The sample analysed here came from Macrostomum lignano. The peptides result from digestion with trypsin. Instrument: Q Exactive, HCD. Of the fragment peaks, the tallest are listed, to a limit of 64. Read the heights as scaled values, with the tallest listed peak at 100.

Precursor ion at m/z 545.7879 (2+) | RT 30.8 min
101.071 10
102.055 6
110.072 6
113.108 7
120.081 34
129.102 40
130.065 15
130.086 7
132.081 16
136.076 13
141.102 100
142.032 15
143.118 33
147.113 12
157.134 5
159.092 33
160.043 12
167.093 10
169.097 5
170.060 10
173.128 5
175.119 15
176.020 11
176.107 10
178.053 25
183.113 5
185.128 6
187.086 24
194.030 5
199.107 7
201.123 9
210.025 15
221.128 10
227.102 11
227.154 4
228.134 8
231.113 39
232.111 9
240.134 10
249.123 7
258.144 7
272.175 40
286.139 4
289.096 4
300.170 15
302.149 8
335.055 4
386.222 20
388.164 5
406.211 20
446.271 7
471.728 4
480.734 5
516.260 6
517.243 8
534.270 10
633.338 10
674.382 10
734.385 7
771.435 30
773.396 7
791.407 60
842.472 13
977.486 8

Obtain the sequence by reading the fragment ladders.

A neutral mass of 1089.561 Da follows from the precursor at m/z 545.7879 with charge 2+.

Starting from water plus a proton (19.018), the y series reads from the C-terminus:
y1 147.113: +128.095 = K
y3 406.211: +259.098 = possibly C(+57.02) + V, or M + Q
y4 534.270: +128.059 = Q
y5 633.338: +99.068 = V
y6 734.385: +101.047 = T
y7 791.407: +57.022 = G
y8 977.486: +186.079 = W
Subtract the last y ion from the whole peptide (MH+): 113.08 = L/I

These steps get as far as LWGTVQ{259.098}K, leaving the gaps open. Read L as L or I.

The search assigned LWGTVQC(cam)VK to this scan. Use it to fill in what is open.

C(cam)V accounts for the 259.098 gap (calc. 259.099).
Calculated mass 1089.564 Da; observed 1089.561 Da.

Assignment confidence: almost certain, 99%
Explained peaks:
* 101.071 = immonium Q
* 129.102 = y1-H2O
* 130.086 = y1-NH3
* 147.113 = y1
* 159.092 = immonium W
* 240.134 = GTV-H2O internal
* 258.144 = GTV internal
* 272.175 = a2
* 300.170 = b2
* 388.164 = VQC(cam) internal
* 406.211 = y3
* 480.734 = y8-NH3(2+)
* 516.260 = y4-H2O
* 517.243 = y4-NH3
* 534.270 = y4
* 633.338 = y5
* 734.385 = y6
* 773.396 = y7-H2O
* 791.407 = y7
* 977.486 = y8
Likely interfering peptide: FTAPEVTAVR [z=2] - y1 175.119, b2 249.123, y4 446.271, y6 674.382, y7 771.435, y8 842.472